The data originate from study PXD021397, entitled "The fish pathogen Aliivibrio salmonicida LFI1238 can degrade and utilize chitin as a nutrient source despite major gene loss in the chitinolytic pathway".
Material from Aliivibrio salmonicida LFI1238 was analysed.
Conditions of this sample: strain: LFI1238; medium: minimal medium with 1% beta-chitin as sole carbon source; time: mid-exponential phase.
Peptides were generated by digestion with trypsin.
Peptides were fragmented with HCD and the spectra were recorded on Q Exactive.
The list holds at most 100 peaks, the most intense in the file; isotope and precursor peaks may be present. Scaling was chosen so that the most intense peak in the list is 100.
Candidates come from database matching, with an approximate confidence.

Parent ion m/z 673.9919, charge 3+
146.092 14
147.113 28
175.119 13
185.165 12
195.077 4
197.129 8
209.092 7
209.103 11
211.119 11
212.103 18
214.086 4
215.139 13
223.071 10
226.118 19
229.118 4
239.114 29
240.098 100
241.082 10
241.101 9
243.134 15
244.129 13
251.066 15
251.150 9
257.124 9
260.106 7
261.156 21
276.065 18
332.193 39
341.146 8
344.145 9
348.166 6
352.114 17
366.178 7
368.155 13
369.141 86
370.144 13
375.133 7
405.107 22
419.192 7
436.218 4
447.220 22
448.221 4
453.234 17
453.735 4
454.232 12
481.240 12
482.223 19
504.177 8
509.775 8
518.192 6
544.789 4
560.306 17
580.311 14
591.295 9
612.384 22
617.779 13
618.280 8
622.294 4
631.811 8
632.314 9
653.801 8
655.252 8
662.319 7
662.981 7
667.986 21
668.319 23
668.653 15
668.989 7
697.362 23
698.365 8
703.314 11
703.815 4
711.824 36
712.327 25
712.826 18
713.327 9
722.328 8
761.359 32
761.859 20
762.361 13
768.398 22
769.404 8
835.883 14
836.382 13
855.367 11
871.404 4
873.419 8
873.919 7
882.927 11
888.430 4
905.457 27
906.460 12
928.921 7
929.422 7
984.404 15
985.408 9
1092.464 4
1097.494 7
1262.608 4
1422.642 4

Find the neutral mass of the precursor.
2018.954 Da [(m/z − 1.00728) × 3].

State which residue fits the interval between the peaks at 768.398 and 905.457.
The gap is 137.059, which matches histidine (H), residue mass 137.059.

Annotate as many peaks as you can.
b2-17 240.098
b3-17 369.141
y3 332.193
y12^2 711.824
y13^2 761.359
b2-18 239.114
y1 147.113
y8 905.457
y12^2 M+1 712.327
prec-18^3 M+1 668.319
y6 697.362
y7 768.398
y4 447.220
int C(cam)DE 405.107
y2 261.156
prec-18^3 667.986
y13^2 M+1 761.859
b4-17 482.223
y12^2 M+2 712.826
int C(cam)D 276.065
y8^2 453.234
y5 560.306
int EL 243.134
b8-18 984.404
prec-18^3 M+2 668.653
b5-18 580.311
b14-18^2 835.883
b3-18 368.155
y13^2 M+2 762.361
b3-17 M+1 370.144
y2-17 244.129
b14-18^2 M+1 836.382
int EL-28 215.139
b10-18^2 617.779
b4-18 481.240
y8 M+1 906.460
int HA 209.103
b7-18 855.367
y12-17^2 703.314
b2-17 M+1 241.101
y12^2 M+3 713.327
int IH 251.150
b2 257.124
y11^2 M+1 632.314
b8-18 M+1 985.408
int VC(cam)DE 504.177
y9^2 509.775
y6 M+1 698.365
y11^2 631.811
y7 M+1 769.404
b10-18^2 M+1 618.280
y15-18^2 873.419
b9-18 1097.494
int VC(cam)D 375.133
y15-18^2 M+1 873.919
b16-17^2 928.921
prec-18^3 M+3 668.989
int HID 366.178
b16-17^2 M+1 929.422
int VC(cam) 260.106
int C(cam)DEI 518.192
int ID 229.118
y4 M+1 448.221
y8-17 888.430
y12 1422.642
y11 1262.608
y8^2 M+1 453.735
y12-17^2 M+1 703.815
b15-18^2 871.404

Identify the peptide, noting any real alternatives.
QQELVC(cam)DEIHAHIDANK
Match confidence: very high

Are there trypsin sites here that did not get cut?
No.